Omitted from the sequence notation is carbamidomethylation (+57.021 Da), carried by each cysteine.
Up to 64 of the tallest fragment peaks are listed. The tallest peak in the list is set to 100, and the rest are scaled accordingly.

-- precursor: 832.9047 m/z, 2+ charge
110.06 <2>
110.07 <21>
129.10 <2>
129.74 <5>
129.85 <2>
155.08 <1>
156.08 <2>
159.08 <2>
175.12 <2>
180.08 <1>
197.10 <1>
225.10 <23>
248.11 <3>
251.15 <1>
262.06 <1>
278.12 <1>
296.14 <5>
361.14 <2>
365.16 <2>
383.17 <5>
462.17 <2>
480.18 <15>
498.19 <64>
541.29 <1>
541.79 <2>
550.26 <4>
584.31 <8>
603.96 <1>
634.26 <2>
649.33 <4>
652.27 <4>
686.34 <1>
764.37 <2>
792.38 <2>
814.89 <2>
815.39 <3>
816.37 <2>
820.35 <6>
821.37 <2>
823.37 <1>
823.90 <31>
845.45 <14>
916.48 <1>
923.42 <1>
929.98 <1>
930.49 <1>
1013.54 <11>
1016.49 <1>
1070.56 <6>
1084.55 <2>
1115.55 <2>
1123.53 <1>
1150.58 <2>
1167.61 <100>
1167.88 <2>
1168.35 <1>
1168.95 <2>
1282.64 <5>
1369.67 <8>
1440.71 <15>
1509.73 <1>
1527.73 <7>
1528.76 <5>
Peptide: HSASDPGPAPVVNSSSR
Confidence: very strong, 99%
Chemical formula: C68H109N23O26; Theoretical neutral mass: 1663.7914 Da; Mass error: +2.1 ppm; Explained intensity: 87%; Backbone bonds with an ion: 12 of 16; Protein match: Transport and Golgi organization protein 1 homolog (Mia3, Q8BI84); Observed mass: 1663.795 Da; Order not fixed by the main ion series: P10-V11, N13-S16
Labelled peaks: 1167.61 y12, 498.19 b5, 823.90 prec-H2O(2+), 225.10 b2, 110.07 H immonium, 480.18 b5-H2O, 1440.71 y15, 845.45 y8, 1013.54 y10, 1369.67 y14, 584.31 y12(2+), 1527.73 y16, 820.35 b9, 1070.56 y11, 296.14 b3, 1282.64 y13, 383.17 b4, 550.26 y5, 649.33 y6, 652.27 b7, 1115.55 b12, 1150.58 y12-NH3, 365.16 b4-H2O, 764.37 y16(2+), 175.12 y1, 159.08 int SA, 634.26 b7-H2O, 361.14 int SASD, 916.48 y9, 197.10 a2, 278.12 b3-H2O, 155.08 int PG, 1509.73 y16-H2O, 1016.49 b11

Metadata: The sample comes from Mus musculus. Sample conditions: material: primary myoblasts; genotype: floxed control (Tnf flox); time: 2 days differentiation; extract: nuclear protein fraction. Protease: trypsin. MS/MS on Orbitrap Exploris 480, fragmentation by HCD.